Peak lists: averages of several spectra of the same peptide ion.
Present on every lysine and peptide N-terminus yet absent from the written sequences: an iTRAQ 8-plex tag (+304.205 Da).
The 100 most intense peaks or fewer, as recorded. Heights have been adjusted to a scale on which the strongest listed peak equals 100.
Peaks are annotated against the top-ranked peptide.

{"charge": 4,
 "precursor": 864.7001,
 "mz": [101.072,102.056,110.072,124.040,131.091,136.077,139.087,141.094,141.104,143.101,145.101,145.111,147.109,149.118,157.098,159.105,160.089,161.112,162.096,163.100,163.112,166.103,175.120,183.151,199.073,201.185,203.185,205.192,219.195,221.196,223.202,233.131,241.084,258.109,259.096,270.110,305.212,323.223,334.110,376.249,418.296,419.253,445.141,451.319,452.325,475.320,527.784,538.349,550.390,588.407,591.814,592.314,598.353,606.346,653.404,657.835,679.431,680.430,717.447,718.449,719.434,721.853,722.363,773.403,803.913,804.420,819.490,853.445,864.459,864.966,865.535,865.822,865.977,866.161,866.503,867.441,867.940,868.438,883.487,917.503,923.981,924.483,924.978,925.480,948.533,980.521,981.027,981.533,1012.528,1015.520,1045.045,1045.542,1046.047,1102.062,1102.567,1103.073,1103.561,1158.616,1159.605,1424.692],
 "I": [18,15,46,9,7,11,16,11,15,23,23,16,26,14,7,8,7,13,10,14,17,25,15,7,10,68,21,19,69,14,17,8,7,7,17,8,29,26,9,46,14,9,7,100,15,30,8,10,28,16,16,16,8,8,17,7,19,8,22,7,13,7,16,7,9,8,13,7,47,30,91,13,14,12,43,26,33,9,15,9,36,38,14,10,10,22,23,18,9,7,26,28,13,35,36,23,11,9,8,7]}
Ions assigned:
101.07  Q immonium
102.06  E immonium
305.21  cleaved tag
334.11  int(EGM[+15.9949])
376.25  b1
451.32  y1
452.33  y1 iso1
475.32  b2
550.39  y2
588.41  b3
679.43  y3
680.43  y3 iso1
717.45  b4
718.45  b4 iso1
819.49  y5-CH4SO
853.45  y12-NH3 2+
867.44  b13 2+
867.94  b13 2+ iso1
868.44  b13 2+ iso2
883.49  y5
923.98  b14 2+
924.48  b14 2+ iso1
924.98  b14 2+ iso2
925.48  b14 2+ iso3
948.53  y6-CH4SO
980.52  b15 2+
981.03  b15 2+ iso1
981.53  b15 2+ iso2
1012.53  y6
1045.05  b16 2+
1045.54  b16 2+ iso1
1046.05  b16 2+ iso2
1102.06  b17 2+
1102.57  b17 2+ iso1
1103.07  b17 2+ iso2
1103.56  b17 2+ iso3
1158.62  b18 2+
Ranking:
- AVIESENSAERDQLLENLQEGM[+15.9949]EVK 0.99
Modifications: oxidation on M22; Calculated mass: 3454.7711 Da; Explained intensity: 43%; Species: Escherichia coli; Residues whose order the peaks leave open: S5-Q13, G21-M22

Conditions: The sample under study is from Escherichia coli. The experiment used HCD for fragmentation.